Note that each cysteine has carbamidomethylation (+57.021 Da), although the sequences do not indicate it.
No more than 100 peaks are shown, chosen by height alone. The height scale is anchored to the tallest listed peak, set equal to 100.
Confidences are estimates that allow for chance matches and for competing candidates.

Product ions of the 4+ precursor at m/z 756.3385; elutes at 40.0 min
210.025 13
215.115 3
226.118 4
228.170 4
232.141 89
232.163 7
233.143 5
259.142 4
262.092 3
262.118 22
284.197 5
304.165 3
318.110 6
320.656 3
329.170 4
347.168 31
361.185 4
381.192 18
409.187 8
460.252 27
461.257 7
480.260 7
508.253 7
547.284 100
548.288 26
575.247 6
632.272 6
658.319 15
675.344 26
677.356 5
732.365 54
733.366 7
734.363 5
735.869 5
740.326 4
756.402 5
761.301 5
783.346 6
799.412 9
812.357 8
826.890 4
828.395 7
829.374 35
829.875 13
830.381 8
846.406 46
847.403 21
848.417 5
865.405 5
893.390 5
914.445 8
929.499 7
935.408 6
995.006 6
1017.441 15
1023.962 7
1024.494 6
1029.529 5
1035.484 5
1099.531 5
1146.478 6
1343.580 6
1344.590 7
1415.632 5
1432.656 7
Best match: GFGFVKYDNAEDAKDAMEGMNGQSLDGR
Probability: 99%
Mods: none
Molecular formula: C127H192N36O46S2
Precursor error: +0.5 ppm
Explained intensity: 81%
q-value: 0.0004
Protein match: Cold-inducible RNA-binding protein (CIRBP, B5DGC5)
Position in protein: 47-74
Species: Salmo salar
Neutral mass: 3021.325 Da
Residues whose order the peaks leave open: G1-G3, K6-Y7, N9-A10, E11-D12, A13-D15, A16-M20, G27-R28
What each peak is:
| m/z | ion |
|---|---|
| 215.115 | y2-NH3 |
| 228.170 | internal VK |
| 232.141 | y2 |
| 233.143 | y2 13C |
| 262.118 | b3 |
| 304.165 | internal GFV |
| 318.110 | internal DAM |
| 329.170 | y6-H2O++ |
| 347.168 | y3 |
| 381.192 | a4 |
| 409.187 | b4 |
| 460.252 | y4 |
| 461.257 | y4 13C |
| 480.260 | a5 |
| 508.253 | b5 |
| 547.284 | y5 |
| 548.288 | y5 13C |
| 658.319 | y6-NH3 |
| 675.344 | y6 |
| 732.365 | y7 |
| 733.366 | y7 13C |
| 734.363 | y7 13C2 |
| 783.346 | b22+++ |
| 799.412 | b7 |
| 828.395 | y8-H2O |
| 829.374 | b15++ |
| 829.875 | b15++ 13C |
| 830.381 | b15++ 13C2 |
| 846.406 | y8 |
| 847.403 | y8 13C |
| 914.445 | b8 |
| 1017.441 | y10-NH3 |
| 1099.531 | b10 |
| 1146.478 | y11-NH3 |
| 1343.580 | b12 |
| 1344.590 | b12 13C |

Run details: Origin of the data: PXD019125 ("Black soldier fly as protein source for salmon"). The sample was sourced from Salmo salar. Protein cleavage by trypsin. How were the spectra acquired? On Q Exactive, using HCD.